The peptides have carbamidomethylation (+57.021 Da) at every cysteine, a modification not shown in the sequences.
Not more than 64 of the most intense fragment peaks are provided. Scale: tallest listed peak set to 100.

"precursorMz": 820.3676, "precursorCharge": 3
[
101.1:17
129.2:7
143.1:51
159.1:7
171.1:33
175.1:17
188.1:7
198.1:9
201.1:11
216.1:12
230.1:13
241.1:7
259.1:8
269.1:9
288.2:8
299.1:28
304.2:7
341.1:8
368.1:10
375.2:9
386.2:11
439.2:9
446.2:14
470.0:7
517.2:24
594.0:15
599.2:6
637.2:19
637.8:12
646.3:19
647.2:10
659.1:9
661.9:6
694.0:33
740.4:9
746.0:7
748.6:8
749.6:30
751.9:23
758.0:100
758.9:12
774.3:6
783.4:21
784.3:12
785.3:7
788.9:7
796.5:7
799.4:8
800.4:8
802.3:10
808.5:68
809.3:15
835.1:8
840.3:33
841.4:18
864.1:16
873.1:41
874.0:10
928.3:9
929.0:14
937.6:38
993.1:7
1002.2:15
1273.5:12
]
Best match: AVQSAEEETQLSCWGHEAAAER
Probability correct: 0.99
Modified residues: only the fixed ones; Formula: C101H155N31O39S; Calculated monoisotopic mass: 2458.0819 Da; Mass error: -0.4 ppm; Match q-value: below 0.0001; From protein: DNA-dependent protein kinase catalytic subunit (Prkdc, P97313); Organism: Mus musculus; Order not fixed by the main ion series: A1-V2, L11-W14
Fragment matches: 143.1 a2 | 159.1 immonium W | 171.1 b2 | 175.1 y1 | 188.1 y3^2 | 259.1 y5^2 | 299.1 b3 | 304.2 y2 | 368.1 b4-H2O | 375.2 y3 | 386.2 b4 | 439.2 b5-H2O | 446.2 y4 | 517.2 y5 | 594.0 b11^2 or y10^2 | 637.2 y11^2 or b12^2 | 646.3 y6 | 647.2 y6 13C | 694.0 y12^2 | 758.0 y13^2 | 783.4 y7 | 784.3 y7 13C | 799.4 y14-H2O^2 | 808.5 y14^2 | 840.3 y8 | 841.4 y8 13C | 864.1 y15-H2O^2 | 873.1 y15^2 | 928.3 b9-NH3 or y16-H2O^2 | 937.6 y16^2 | 993.1 y17-H2O^2 | 1002.2 y17^2 | 1273.5 y11 or b12

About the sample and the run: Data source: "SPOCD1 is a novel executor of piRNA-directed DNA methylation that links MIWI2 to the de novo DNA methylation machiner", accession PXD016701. The material is from Mus musculus. Experimental condition: material: foetal testis; time: embryonic day 16.5; genotype: Spocd1 HA-tagged (Spocd1HA/+); treatment: benzonase; extract: anti-HA immunoprecipitation. Digestion of the proteins employed trypsin. The peptide ions were fragmented by HCD; the mass spectrometer was Orbitrap Fusion Lumos. The fragment scans are low resolution (about ±0.5 m/z).